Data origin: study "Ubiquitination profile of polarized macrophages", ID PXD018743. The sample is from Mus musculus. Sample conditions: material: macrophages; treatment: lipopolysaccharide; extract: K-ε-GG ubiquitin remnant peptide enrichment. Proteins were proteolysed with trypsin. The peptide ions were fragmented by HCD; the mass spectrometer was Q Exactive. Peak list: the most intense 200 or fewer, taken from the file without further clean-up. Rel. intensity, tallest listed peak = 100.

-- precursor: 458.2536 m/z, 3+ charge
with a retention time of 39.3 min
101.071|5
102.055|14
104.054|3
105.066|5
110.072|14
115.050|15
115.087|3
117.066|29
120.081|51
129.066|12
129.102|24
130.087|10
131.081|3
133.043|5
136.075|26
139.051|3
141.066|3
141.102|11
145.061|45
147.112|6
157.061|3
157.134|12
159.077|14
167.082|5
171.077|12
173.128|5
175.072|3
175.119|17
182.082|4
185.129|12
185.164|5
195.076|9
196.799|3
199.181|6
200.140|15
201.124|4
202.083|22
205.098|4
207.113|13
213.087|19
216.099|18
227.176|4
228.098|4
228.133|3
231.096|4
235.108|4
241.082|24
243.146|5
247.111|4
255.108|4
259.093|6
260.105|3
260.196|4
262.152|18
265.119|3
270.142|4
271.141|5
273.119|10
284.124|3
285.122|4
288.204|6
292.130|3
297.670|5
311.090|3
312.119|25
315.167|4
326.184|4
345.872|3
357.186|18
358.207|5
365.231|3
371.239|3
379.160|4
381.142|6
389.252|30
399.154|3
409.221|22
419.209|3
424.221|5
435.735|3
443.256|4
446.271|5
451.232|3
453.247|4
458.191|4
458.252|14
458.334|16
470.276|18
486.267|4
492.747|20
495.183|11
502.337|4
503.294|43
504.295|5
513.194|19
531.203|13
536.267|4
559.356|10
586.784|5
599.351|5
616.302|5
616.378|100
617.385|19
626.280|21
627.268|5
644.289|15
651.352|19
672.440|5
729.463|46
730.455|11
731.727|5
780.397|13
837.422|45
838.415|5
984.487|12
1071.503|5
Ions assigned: a1 = 102.055, y1-H2O = 129.102, y1-NH3 = 130.087, y1 = 147.112, a2 = 231.096, b2-H2O = 241.082, internal ASN-H2O = 255.108, b2 = 259.093, internal ASN = 273.119, b3-H2O = 312.119, internal SNI = 315.167, y5^2+ = 365.231, y2-H2O = 371.239, y2 = 389.252, b4-H2O = 399.154, prec^3+ = 458.252, internal LNK[+114.0429] = 470.276, y3-NH3 = 486.267, y3 = 503.294, y3 M+1 = 504.295, b5-H2O = 513.194, b5 = 531.203, y4-NH3 = 599.351, y4 = 616.378, y4 M+1 = 617.385, b6-H2O = 626.280, b6-NH3 = 627.268, b6 = 644.289, y5 = 729.463, b9 = 984.487
Suggested sequence: EEASNILLNK[+114.0429]K
P(correct): 99%
Modifications: a diglycine remnant of ubiquitin on K10
Elemental formula: C58H101N17O21
Calculated monoisotopic mass: 1371.7358 Da
Share of listed intensity explained: 39%
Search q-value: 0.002
Source protein: Unconventional myosin-If (Myo1f, P70248)
Position in protein: 718-728
Observed mass: 1371.739 Da
Residues the ladder does not order: A3-N5